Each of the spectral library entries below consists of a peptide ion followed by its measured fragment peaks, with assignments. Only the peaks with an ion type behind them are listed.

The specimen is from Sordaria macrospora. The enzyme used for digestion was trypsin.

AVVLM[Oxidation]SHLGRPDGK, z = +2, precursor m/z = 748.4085
110.0693 9 H immonium
129.1023 50 y1-H2O
130.0861 14 y1-NH3
143.1184 17 a2
147.1127 15 y1
171.1129 37 b2
204.1340 16 y2
270.1808 43 b3
383.2667 8 b4
398.2047 6 y4-H2O
416.2117 17 y4
431.2299 4 y8-H2O^2
581.8215 11 y11-CH4SO^2
613.8208 13 y11^2
629.3373 46 y6
631.3494 10 y12-CH4SO^2
646.8442 8 b12^2
663.3573 7 y12^2
716.4083 100 precursor-CH4SO^2
726.3987 6 a7
739.3960 7 precursor-H2O^2
742.4235 30 y7
754.3911 6 b7
867.4680 5 b8
879.4762 28 y8
966.5121 51 y9
1016.5925 6 b10-CH4SO
1049.5433 42 y10-CH4SO
1080.5927 6 b10
1113.5380 18 y10
1162.6289 24 y11-CH4SO
1226.6177 23 y11
Certainty: very strong, 99%

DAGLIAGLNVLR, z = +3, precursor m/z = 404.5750
87.0557 7 N immonium
88.0398 4 a1
143.1176 21 GL-CO internal
157.1338 5 IA-CO internal
158.0924 2 y1-NH3
159.0764 43 a2
171.1127 8 GL internal
175.1187 28 y1
185.1287 4 IA internal
187.0713 20 b2
199.1810 4 LI-CO internal
214.1174 6 NV internal
227.1751 1 LI internal
228.1331 3 LN internal
242.1494 11 AGL internal
244.0924 39 b3
271.1776 8 y2-NH3
284.1966 9 GLI internal
285.1564 2 GLN internal
288.2021 34 y2
327.2001 2 LNV internal
329.1810 13 a4
339.1662 2 b4-H2O
355.2331 4 AGLI internal
357.1765 31 b4
387.2711 26 y3
442.2682 1 a5
470.2598 9 b5
484.2850 21 y4-NH3
501.3135 100 y4
570.3234 6 a7
580.3069 4 b7-H2O
597.3647 2 y5-NH3
598.3162 6 b7
614.4012 9 y5
654.3943 10 y6-NH3
671.4192 50 y6
725.4306 5 y7-NH3
742.4535 44 y7
855.5345 6 y8
Certainty: very strong, 99%